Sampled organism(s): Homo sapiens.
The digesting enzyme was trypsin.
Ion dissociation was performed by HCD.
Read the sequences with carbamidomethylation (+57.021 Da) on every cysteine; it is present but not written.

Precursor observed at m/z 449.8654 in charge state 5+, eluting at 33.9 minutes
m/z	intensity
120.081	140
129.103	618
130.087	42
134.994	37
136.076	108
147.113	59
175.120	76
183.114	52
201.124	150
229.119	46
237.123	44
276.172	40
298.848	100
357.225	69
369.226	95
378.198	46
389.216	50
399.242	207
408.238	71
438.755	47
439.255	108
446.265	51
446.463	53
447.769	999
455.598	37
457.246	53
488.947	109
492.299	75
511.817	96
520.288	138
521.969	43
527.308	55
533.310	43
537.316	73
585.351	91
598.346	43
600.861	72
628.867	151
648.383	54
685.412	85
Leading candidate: RVTYKEVLSFKPPRQLGAR
Estimated probability: 0.99
Also possible: none found
Mods: none
Elemental formula: C102H169N31O26
Monoisotopic mass: 2244.2855 Da
Mass error: +2.3 ppm
Bonds covered: 11 of 18
Source protein: Mitogen-activated protein kinase 12 (MAPK12, P53778)
Measured neutral mass: 2244.291 Da
Order taken from the database: R1-T3, P13-A18
Peak annotations:
  120.081 F immonium
  136.076 Y immonium
  175.120 y1
  183.114 int. VT-H2O
  201.124 int. VT
  229.119 int. EV
  276.172 int. FK
  298.848 y8^3
  357.225 b3
  389.216 b6^2
  399.242 y7^2
  438.755 b7^2
  439.255 y8-NH3^2
  446.265 precursor-H2O^5
  446.463 precursor-NH3^5
  447.769 y8^2
  511.817 y9^2
  520.288 b4
  533.310 y14^3
  585.351 y10^2
  628.867 y11^2
  648.383 b5
  685.412 y12^2